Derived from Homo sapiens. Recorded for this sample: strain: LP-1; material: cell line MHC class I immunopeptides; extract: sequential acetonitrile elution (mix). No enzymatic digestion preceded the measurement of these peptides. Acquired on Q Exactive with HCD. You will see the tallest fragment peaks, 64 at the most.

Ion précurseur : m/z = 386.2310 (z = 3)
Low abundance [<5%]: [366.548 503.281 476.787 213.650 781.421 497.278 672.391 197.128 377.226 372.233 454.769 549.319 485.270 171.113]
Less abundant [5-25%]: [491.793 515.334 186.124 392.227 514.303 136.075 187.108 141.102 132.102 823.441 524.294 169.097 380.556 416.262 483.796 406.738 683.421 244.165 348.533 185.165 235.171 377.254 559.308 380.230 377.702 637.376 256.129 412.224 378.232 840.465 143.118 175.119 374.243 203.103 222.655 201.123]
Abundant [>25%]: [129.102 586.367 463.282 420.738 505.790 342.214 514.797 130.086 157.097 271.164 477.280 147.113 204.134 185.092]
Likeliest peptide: RLRDLEGIGK, 99%
Modifications: none
Formula: C49H89N17O15
Theoretical neutral mass: 1155.6724 Da
Error: -1.1 ppm
Explained intensity: 47%
Backbone bonds with an ion: 7 of 9
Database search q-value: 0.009
From protein: Dystonin (DST, Q03001)
Location: 1281-1290
Protein's organism: Homo sapiens
Annotated peaks: 129.102 (y1-18) | 130.086 (y1-17) | 147.113 (y1) | 186.124 (y2-18) | 187.108 (y2-17) | 204.134 (y2) | 213.650 (b3^2) | 271.164 (b4^2) | 374.243 (y4) | 380.230 (parent-18^3) | 380.556 (parent-17^3) | 392.227 (b6^2) | 412.224 (b7-17^2) | 420.738 (b7^2) | 477.280 (b8^2) | 485.270 (y5-18) | 497.278 (b9-17^2) | 503.281 (y5) | 505.790 (b9^2) | 524.294 (b4-17) | 637.376 (b5-17) | 823.441 (b7-17) | 840.465 (b7)